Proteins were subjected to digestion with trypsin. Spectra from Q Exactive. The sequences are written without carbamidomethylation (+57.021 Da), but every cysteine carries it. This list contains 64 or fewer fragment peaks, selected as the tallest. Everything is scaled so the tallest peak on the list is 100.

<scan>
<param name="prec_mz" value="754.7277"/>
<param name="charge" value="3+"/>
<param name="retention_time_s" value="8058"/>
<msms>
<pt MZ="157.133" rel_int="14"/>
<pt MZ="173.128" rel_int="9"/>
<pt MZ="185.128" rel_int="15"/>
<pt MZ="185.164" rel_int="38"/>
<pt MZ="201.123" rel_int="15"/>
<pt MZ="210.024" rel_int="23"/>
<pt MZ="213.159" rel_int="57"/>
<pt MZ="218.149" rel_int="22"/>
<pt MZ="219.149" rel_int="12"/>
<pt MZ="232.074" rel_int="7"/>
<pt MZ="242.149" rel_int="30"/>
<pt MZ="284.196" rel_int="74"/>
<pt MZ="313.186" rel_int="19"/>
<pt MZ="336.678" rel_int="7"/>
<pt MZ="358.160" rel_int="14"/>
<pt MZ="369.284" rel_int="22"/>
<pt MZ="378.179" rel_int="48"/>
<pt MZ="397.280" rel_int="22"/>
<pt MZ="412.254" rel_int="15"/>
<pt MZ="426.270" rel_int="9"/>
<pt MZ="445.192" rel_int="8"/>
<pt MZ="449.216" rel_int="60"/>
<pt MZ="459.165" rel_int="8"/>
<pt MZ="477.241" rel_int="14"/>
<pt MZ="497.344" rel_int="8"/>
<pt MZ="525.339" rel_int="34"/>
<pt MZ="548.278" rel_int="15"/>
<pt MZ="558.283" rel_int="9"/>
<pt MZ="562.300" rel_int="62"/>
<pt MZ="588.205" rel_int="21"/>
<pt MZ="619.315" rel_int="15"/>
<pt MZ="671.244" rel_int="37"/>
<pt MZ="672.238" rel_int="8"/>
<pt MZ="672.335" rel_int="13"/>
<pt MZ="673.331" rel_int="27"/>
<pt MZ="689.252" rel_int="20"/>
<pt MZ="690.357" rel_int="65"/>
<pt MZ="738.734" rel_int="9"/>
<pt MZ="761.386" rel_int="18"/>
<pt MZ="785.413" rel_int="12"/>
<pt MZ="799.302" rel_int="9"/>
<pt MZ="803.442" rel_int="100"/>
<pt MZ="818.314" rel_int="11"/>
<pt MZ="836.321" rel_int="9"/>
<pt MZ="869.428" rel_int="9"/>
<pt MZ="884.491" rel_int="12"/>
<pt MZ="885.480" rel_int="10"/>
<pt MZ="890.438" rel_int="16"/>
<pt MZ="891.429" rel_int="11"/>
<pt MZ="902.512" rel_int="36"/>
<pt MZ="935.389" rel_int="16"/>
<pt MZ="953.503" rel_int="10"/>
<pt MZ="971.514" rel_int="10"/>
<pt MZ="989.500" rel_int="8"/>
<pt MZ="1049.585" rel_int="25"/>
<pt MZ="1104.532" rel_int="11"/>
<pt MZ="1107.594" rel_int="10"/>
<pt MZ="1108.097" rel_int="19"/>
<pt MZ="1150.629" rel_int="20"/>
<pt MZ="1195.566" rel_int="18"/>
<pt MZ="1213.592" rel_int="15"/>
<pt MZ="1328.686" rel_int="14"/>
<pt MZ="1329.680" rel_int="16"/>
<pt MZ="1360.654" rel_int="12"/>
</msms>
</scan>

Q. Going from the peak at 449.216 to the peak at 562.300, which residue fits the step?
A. For a gap of 113.084, the match is leucine or isoleucine (L/I), with residue mass 113.084.

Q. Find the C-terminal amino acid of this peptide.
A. That is lysine (K).

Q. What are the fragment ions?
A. {"y2 +AK": 218.149, "y3 +C": 378.179, "y4 +A": 449.216, "y5 +L": 562.300, "y6 +Q": 690.357, "y7 +L": 803.442, "y8 +V": 902.512, "y9 +F": 1049.585, "y10 +T": 1150.629, "b2 +VL": 213.159, "b3 +A": 284.196, "b4 +I": 397.280, "b5 +Q": 525.339, "b11": 1213.592, "b12 +F": 1360.654, "y2-17": 201.123, "y6-17": 673.331, "y8-17": 885.480, "b11-18": 1195.566, "a2": 185.164, "a4": 369.284, "a5": 497.344, "int LA-28": 157.133, "int LA": 185.128, "int AC": 232.074, "int IQ": 242.149, "int AIQ": 313.186, "int LAIQ": 426.270, "int PSNC": 459.165, "int PSNCE": 588.205, "int PSNCET": 689.252}

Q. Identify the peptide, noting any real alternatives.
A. VLAIQPSNCETFVLQLACAK 0.99

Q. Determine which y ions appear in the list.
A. y2, y3, y4, y5, y6, y7, y8, y9 and y10.

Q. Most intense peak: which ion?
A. At m/z 803.442 the ion is y7, which denotes the last 7 residues (LQLACAK), charge 1+.